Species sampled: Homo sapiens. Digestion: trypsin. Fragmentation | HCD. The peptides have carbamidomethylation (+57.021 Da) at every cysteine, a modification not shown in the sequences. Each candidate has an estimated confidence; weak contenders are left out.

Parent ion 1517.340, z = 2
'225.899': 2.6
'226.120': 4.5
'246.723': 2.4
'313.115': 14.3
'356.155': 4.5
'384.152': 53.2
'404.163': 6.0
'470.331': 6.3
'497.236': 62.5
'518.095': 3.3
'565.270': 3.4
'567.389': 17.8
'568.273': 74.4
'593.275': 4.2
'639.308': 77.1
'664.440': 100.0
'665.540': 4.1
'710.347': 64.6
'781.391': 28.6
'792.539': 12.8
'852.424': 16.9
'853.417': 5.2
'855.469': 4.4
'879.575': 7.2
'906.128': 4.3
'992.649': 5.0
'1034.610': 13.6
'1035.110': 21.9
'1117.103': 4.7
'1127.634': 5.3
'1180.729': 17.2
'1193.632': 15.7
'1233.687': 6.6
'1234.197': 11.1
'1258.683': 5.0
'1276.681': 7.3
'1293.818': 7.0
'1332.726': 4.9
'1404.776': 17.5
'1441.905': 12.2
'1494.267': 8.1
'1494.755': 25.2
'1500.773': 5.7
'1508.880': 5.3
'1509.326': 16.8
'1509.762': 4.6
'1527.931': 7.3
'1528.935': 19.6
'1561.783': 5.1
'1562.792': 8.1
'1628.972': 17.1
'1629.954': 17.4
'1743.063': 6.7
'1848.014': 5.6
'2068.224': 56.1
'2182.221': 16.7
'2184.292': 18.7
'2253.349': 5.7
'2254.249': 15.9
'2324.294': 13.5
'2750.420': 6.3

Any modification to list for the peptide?
Yes, the peptide has cyclisation to pyroglutamate on the N-terminus.

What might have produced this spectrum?
(pyro)-QSNALAAAAANPQTLTSFITSLSKPPPLIK
Estimated confidence: 99%

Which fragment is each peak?
226.120 internal PQ; 313.115 b3; 356.155 a4; 384.152 b4; 470.331 y4; 497.236 b5; 567.389 y5; 568.273 b6; 639.308 b7; 664.440 y6; 710.347 b8; 781.391 b9; 792.539 y7; 852.424 b10; 879.575 y8; 992.649 y9; 1034.610 y19++; 1035.110 y19++ isotope; 1180.729 y11; 1233.687 y24++; 1234.197 y24++ isotope; 1293.818 y12; 1527.931 y14; 1628.972 y15; 2068.224 y19; 2182.221 y20; 2324.294 y22